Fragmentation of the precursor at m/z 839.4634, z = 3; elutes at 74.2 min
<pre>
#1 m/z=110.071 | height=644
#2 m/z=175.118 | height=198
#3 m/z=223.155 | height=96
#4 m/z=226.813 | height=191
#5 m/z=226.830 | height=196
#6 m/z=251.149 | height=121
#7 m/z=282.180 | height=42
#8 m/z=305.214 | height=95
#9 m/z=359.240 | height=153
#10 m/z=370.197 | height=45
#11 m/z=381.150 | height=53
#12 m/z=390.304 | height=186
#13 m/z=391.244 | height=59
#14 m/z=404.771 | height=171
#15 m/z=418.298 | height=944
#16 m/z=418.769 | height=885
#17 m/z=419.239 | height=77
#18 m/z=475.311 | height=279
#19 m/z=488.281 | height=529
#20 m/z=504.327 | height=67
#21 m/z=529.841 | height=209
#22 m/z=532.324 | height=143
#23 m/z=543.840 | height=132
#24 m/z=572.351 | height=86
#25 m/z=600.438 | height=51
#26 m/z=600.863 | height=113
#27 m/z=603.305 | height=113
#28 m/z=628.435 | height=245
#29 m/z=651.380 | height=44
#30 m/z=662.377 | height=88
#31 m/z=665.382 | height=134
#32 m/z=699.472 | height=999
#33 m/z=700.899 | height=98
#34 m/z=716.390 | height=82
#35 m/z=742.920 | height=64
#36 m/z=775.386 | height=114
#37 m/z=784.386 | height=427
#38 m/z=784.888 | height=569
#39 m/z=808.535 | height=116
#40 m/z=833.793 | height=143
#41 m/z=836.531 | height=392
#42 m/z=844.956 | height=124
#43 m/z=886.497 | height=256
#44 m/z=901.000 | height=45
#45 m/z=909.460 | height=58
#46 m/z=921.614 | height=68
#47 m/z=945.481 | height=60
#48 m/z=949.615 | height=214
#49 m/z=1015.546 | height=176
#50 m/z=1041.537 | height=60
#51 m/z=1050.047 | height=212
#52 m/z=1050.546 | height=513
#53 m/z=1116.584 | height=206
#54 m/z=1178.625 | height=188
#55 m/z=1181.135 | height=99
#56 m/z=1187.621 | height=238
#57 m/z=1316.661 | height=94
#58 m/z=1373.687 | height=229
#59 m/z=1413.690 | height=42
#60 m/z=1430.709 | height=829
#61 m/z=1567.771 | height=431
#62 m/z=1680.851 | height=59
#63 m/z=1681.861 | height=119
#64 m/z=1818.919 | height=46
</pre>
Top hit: (+304.21)-IPIAHLHGGEATEGLIDEAIR [99%]
Modifications: a TMTpro tag on the N-terminus; Chemical formula: C105[13C]7H183N29[15N]2O34; Monoisotopic mass: 2515.3719 Da; Intensity explained: 88%; Bond coverage: 17 of 20; Source protein: Putative UDP-N-acetylglucosamine-2-epimerase NeuC (neuC, Q6MMF3); Protein positions: 120-140; Protein's organism: Bdellovibrio bacteriovorus; Measured neutral mass: 2515.368 Da
Assignments: {"110.07": "H immonium", "175.12": "y1", "223.16": "int HL-CO", "251.15": "int HL", "282.18": "int PIA", "305.21": "whole tag", "359.24": "y3", "381.15": "int HGGE", "390.30": "a1", "418.30": "b1", "418.77": "b5++", "419.24": "int PIAH", "475.31": "b6++", "488.28": "y4", "532.32": "int PIAHL", "543.84": "b7++", "572.35": "b8++", "600.44": "a3", "600.86": "b9++", "603.31": "y5", "628.44": "b3", "665.38": "b10++", "699.47": "b4", "700.90": "b11++", "716.39": "y6", "775.39": "y15-H2O++", "784.39": "y15++", "784.89": "y15++ isotope", "808.54": "a5", "833.79": "precursor-NH3+++", "836.53": "b5", "886.50": "y8", "901.00": "b15++", "909.46": "y17++", "921.61": "a6", "949.62": "b6", "1015.55": "y9", "1041.54": "y20-NH3++", "1050.05": "y20++", "1050.55": "y20++ isotope", "1116.58": "y10", "1187.62": "y11", "1316.66": "y12", "1373.69": "y13", "1413.69": "y14-NH3", "1430.71": "y14", "1567.77": "y15", "1680.85": "y16", "1681.86": "y16 isotope"}

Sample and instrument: The sample was obtained from Bdellovibrio bacteriovorus HD100. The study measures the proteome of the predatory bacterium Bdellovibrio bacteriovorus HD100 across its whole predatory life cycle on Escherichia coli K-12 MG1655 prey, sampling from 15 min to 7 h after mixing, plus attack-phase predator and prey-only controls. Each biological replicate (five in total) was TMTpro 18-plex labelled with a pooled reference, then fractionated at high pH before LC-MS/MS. The sample: strain: HD100 and K-12 MG1655; material: cell pellet; genotype: wild type; medium: Ca/HEPES buffer. The peptides result from digestion with trypsin. For these measurements the instrument was Orbitrap Fusion Lumos.